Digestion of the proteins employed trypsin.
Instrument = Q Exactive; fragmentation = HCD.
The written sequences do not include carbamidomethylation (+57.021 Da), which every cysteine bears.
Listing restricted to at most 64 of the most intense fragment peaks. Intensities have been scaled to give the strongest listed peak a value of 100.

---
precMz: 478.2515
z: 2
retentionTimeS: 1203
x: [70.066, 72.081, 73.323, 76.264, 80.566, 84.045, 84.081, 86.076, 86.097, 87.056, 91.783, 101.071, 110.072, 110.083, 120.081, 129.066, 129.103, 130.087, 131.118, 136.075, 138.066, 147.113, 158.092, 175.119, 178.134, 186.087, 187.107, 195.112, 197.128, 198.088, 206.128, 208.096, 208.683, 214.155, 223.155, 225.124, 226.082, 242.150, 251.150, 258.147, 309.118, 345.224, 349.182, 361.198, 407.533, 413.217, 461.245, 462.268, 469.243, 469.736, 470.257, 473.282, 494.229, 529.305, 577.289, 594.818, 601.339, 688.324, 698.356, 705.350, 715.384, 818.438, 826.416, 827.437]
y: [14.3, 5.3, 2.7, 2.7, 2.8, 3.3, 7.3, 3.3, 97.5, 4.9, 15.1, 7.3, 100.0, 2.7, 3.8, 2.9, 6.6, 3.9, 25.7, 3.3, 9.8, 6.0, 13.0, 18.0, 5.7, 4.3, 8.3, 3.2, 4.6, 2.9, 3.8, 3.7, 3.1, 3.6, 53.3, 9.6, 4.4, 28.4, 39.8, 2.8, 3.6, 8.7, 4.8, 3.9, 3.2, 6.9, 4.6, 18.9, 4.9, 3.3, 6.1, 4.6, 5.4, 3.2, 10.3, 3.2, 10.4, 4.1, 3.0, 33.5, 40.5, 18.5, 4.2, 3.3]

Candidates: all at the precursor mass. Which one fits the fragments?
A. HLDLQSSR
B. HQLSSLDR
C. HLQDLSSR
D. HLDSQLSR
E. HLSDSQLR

The peptide is HLQDLSSR (C). Matches among the b and y ions: 5 for A, 3 for B, 8 for C, 4 for D and 4 for E.

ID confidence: 99%
Fragment annotation:
y1 175.119
y3 349.182
y4 462.268
y5 577.289
y6 705.350
y7 818.438
b2 251.150
b4 494.229
y1-NH3 158.092
y6-NH3 688.324
b3-H2O 361.198
a2 223.155
prec-H2O++ 469.243
prec-NH3++ 469.736
internal LQDL 470.257
imm Q-NH3 84.045
imm L/I 86.097
imm Q 101.071
imm H 110.072
Further peaks fit a co-eluting peptide: IQNGAQGIR, charge 2, m/z 478.77; its peaks: b2 242.150, y3 345.224, y4 473.282, y6 601.339, y7 715.384